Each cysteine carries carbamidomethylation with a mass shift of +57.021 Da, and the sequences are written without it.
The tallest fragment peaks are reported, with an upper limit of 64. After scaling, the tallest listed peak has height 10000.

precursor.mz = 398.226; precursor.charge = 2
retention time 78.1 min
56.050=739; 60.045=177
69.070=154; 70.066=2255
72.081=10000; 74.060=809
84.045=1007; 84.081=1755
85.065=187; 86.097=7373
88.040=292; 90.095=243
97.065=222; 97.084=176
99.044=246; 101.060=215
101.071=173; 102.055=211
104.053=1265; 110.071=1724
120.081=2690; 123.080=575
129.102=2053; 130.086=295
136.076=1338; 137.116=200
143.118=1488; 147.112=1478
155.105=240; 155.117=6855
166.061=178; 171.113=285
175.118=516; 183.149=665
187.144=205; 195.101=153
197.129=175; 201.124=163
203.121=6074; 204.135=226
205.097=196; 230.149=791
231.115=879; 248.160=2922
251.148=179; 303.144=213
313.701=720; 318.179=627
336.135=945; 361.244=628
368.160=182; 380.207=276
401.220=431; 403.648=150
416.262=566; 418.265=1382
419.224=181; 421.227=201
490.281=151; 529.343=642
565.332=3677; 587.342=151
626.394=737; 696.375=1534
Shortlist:
- VMFGLTK - firm, 99%
Modifications: none
Molecular formula: C37H62N8O9S
Share of listed intensity explained: 67%
Bond coverage: 6 of 6
Protein match: Twinkle mtDNA helicase (Twnk, Q8CIW5)
Location: 179-185
Taxon: Mus musculus
Observed mass: 794.437 Da
Residues the ladder does not order: none
What each peak is: y_1 at 147.112, y_2 at 248.160, y_3 at 361.244, y_4 at 418.265, y_5 at 565.332, y_6 at 696.375, b_2 at 231.115, y_1-H2O at 129.102, y_1-NH3 at 130.086, y_2-H2O at 230.149, y_4-NH3++ at 201.124, a_2 at 203.121, int(GL-CO) at 143.118, int(GL) at 171.113, int(FG) at 205.097, int(FGL) at 318.179, int(MFG) at 336.135, int(FGLT) at 419.224, imm V at 72.081, imm T at 74.060, imm K-NH3 at 84.081, imm L/I at 86.097, imm M at 104.053, imm F at 120.081

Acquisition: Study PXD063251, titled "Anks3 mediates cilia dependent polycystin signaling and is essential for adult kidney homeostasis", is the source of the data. The sample derives from Mus musculus. Conditions of this sample: strain: Pkd1 flox/flox; Pax8rtTA; TetOCre; material: primary kidney cell culture; extract: anti-Anks3 immunoprecipitate, 75 kDa gel band. Proteolysis was carried out with trypsin. Instrument | Q Exactive Plus.